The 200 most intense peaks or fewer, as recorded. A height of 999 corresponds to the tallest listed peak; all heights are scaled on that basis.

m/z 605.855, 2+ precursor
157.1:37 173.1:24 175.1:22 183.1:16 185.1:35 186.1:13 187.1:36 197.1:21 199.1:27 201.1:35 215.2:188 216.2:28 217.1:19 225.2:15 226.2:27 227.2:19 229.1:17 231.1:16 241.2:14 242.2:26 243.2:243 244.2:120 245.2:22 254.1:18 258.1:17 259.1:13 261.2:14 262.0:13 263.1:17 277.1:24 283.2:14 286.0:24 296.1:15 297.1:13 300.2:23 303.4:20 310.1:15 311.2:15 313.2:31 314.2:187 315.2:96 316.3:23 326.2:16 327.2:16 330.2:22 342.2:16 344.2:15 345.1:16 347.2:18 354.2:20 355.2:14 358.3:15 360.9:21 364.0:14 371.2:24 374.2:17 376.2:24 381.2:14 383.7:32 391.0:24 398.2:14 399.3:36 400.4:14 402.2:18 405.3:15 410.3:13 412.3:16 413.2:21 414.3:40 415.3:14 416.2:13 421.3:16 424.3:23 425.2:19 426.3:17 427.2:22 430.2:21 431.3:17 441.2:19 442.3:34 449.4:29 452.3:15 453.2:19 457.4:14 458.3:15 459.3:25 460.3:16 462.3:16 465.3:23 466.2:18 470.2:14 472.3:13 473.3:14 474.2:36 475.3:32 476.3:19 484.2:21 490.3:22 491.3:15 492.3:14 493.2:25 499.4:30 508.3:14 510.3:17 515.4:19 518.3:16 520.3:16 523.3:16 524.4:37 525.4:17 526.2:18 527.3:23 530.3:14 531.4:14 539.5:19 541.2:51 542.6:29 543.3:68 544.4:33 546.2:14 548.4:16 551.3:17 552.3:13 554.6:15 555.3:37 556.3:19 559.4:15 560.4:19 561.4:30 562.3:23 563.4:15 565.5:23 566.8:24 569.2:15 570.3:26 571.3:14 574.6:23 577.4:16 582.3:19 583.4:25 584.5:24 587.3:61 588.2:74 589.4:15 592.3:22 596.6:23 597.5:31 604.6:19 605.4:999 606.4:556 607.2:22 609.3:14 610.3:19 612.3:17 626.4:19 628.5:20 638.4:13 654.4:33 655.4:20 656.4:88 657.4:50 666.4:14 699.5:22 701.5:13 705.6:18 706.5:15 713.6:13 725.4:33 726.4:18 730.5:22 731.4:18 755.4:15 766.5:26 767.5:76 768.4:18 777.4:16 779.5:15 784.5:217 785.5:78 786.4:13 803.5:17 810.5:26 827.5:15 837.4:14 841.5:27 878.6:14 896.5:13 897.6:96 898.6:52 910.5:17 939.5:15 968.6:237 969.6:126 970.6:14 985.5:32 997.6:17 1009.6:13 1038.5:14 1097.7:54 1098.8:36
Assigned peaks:
315.2,y3 +APK
414.3,y4 +V
543.3,y5 +E
656.4,y6 +I
784.5,y7 +Q
897.6,y8 +I
449.4,y8++
968.6,y9 +A
1097.7,y10 +E
243.2,b2 +LE
314.2,b3 +A
427.2,b4 +I
555.3,b5 +Q
896.5,b8 +IEV
638.4,y6-H2O
766.5,y7-H2O
767.5,y7-NH3
225.2,b2-H2O
779.5,b7-H2O
878.6,b8-H2O
215.2,a2
399.3,a4
415.3,y4 13C
544.4,y5 13C
768.4,y7-NH3 13C
785.5,y7 13C
898.6,y8 13C
969.6,y9 13C
1098.8,y10 13C
Candidate peptides:
1) LEAIQIEVAPK - 0.99
Formula: C55H95N13O17
Calculated mass: 1209.6969 Da
Intensity explained: 30%
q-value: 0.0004
Stretches of unproven order: A9-K11

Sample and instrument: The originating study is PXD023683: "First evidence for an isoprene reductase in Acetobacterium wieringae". Conditions of this sample: organism: enrichment culture (Acetobacterium wieringae and Comamonas sp.); material: cells; medium: H2/bicarbonate minimal medium; treatment: no isoprene; time: 10 days. Protease used: trypsin. The mass spectrometer used was Orbitrap Fusion Lumos, with HCD as the fragmentation method. Fragments were measured at unit resolution, so match them within 0.5 m/z.